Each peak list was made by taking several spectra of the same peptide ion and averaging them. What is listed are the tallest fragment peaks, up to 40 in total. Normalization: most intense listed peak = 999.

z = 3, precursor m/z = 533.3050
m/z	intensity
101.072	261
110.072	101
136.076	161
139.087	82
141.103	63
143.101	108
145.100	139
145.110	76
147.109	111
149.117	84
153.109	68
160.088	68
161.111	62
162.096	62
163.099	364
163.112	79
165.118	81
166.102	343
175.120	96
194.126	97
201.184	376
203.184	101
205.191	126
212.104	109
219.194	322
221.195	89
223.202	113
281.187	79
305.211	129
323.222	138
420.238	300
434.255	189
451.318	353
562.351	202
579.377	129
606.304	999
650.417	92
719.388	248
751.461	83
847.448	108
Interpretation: (itraq8)-EGDIQTAQK(itraq8)
Assignment confidence: 0.99
Mods: an iTRAQ 8-plex tag on the N-terminus and an iTRAQ 8-plex tag on K9; Calculated mass: 1596.8933 Da; Explained intensity: 41%; Protein's organism: Escherichia coli
Peak annotations:
  606.304 b3
  451.318 y1
  101.072 Q immonium
  719.388 b4
  562.351 y2-NH3
  434.255 b1
  579.377 y2
  305.211 cleaved tag
  847.448 b5
  650.417 y3
  751.461 y4

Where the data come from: Sample: Escherichia coli. MS/MS fragmentation: HCD.